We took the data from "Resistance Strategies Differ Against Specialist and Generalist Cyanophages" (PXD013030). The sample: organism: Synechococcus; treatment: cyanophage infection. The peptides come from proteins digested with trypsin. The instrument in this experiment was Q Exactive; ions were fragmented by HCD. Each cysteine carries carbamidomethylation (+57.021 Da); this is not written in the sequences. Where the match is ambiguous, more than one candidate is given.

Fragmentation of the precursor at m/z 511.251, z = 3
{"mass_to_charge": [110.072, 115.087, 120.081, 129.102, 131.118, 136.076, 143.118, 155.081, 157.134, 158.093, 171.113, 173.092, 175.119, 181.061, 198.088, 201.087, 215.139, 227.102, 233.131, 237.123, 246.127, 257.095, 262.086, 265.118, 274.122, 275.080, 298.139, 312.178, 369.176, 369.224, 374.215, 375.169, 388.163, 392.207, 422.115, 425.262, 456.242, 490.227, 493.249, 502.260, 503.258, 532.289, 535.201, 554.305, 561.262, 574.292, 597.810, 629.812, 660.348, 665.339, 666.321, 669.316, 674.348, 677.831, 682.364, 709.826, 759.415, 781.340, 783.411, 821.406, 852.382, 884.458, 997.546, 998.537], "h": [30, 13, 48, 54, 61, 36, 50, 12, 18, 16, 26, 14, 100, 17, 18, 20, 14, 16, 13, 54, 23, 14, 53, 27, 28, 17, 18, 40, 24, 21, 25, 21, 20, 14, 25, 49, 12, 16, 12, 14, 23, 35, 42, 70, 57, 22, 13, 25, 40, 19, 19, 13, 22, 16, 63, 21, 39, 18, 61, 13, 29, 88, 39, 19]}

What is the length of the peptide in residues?
12 amino acid residues.

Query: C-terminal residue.
R = arginine.

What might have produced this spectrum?
* LCNM[Oxidation]ITTQELHR 99%

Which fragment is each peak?
m/z 110.072: immonium H
m/z 158.093: y1-17
m/z 175.119: y1
m/z 246.127: a2
m/z 274.122: b2
m/z 312.178: y2
m/z 375.169: internal-NM[Oxidation]I
m/z 388.163: b3
m/z 392.207: y6^2
m/z 422.115: internal-CNM[Oxidation]
m/z 425.262: y3
m/z 535.201: b4
m/z 554.305: y4
m/z 629.812: y10^2
m/z 665.339: y5-17
m/z 677.831: y11-64^2
m/z 682.364: y5
m/z 709.826: y11^2
m/z 783.411: y6
m/z 884.458: y7
m/z 997.546: y8

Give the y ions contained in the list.
y1, y2, y3, y4, y5, y6, y7, y8, y10 and y11.

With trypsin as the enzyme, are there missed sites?
Count: 0.